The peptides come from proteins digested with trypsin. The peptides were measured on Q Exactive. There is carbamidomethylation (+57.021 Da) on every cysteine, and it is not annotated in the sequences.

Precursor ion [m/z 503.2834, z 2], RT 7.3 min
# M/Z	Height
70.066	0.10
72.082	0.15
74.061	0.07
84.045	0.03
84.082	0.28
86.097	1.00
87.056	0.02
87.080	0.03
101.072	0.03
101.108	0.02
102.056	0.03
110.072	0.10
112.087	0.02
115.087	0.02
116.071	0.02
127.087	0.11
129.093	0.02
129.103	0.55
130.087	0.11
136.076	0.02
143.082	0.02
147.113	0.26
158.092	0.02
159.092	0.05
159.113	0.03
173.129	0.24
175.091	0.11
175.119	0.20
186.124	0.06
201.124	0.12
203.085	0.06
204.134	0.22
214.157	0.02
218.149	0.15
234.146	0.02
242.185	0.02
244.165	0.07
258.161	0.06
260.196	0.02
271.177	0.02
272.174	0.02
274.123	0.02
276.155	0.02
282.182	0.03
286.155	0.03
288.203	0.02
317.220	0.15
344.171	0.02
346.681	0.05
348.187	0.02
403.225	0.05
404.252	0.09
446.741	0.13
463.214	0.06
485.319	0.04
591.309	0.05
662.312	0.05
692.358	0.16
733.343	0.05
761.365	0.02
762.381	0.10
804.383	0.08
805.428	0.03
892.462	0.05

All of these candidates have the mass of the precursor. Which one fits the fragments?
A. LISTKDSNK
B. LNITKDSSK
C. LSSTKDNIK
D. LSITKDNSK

Answer: D, LSITKDNSK. The b and y ions that match come to 9 for A, 4 for B, 7 for C and 13 for D.

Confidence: confident
Assigned peaks: immonium T at 74.061 | immonium K-NH3 at 84.082 | immonium L/I at 86.097 | immonium N at 87.056 | immonium K at 101.108 | y1-H2O at 129.103 | y1-NH3 at 130.087 | y1 at 147.113 | a2 at 173.129 | b2 at 201.124 | y2 at 234.146 | b5++ at 272.174 | y6++ at 346.681 | y3 at 348.187 | y7++ at 403.225 | y8++ at 446.741 | y4 at 463.214 | y5 at 591.309 | y6 at 692.358 | y7 at 805.428 | y8 at 892.462